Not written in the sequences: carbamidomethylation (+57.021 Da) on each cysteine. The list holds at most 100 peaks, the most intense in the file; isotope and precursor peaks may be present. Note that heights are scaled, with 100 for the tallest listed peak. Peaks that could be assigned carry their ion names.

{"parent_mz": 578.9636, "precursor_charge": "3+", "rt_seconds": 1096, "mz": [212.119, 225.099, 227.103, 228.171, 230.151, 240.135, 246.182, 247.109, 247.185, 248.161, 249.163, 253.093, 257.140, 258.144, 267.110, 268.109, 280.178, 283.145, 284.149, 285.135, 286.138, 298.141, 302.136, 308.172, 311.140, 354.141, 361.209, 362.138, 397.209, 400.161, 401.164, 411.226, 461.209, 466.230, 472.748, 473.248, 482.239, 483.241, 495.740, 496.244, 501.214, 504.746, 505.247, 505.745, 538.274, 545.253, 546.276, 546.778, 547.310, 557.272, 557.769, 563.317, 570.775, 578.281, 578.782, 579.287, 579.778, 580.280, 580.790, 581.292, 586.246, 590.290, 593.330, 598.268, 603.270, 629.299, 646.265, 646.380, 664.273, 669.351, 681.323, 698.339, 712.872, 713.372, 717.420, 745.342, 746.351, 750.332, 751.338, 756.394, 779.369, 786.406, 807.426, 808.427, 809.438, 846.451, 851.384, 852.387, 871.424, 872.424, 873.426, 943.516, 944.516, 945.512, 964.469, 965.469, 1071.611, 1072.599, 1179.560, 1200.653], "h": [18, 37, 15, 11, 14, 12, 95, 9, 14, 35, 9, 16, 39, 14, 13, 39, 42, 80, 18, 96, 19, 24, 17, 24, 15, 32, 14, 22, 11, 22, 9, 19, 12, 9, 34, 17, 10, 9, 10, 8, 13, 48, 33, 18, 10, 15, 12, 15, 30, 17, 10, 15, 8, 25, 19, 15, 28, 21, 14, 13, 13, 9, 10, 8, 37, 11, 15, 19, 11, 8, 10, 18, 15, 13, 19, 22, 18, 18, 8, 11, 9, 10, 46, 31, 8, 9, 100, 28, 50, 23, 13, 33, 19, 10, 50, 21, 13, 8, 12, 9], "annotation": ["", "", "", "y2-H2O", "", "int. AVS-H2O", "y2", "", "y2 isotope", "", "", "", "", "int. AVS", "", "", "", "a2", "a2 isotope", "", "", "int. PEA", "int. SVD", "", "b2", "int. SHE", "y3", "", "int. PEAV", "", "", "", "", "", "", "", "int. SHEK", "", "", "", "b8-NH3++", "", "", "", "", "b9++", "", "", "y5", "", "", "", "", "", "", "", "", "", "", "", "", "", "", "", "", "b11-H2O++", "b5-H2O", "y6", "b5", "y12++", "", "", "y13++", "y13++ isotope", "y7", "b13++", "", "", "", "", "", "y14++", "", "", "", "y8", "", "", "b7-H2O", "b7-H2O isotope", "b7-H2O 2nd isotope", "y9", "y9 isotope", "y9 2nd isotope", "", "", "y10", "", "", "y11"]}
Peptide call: YFSHEKPEAVSVDVK [0.99]
Modified residues: none | Elemental formula: C79H119N19O25 | Calculated mass: 1733.8625 Da | Mass error: +3.8 ppm | Backbone bonds with an ion: 12 of 14 | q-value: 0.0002 | Protein: Uncharacterized protein LOC113510482 (LOC113510482, A0A6J1WG68) | Location: 985-999 | Taxon: Galleria mellonella | Precursor neutral mass: 1733.869 Da | Residues whose order the peaks leave open: S11-V12, V14-K15

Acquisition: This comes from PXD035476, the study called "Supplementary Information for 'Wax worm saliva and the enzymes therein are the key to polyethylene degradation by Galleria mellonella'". Species sampled: Galleria mellonella. Conditions of this sample: material: saliva; time: larva; medium: beeswax. Digestion enzyme: trypsin. Measured on Q Exactive HF.